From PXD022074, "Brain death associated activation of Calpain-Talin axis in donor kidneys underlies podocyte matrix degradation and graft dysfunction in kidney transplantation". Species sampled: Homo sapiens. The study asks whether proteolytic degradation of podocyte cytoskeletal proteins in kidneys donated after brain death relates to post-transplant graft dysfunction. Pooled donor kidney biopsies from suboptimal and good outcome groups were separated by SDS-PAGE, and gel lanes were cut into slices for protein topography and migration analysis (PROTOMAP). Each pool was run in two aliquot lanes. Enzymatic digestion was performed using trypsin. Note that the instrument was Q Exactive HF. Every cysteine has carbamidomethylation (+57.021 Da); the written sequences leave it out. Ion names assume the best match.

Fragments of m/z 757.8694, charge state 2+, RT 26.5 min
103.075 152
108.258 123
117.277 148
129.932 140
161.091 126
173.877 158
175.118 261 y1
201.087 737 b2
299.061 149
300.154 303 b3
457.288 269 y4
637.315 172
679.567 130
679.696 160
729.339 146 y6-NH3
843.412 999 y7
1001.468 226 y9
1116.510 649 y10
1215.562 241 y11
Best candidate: EAVVDGTPCEPGKR
Estimated confidence: high
Modifications: only the fixed ones
Mass error: +3.1 ppm
Bond coverage: 7 of 13
Taxon: Homo sapiens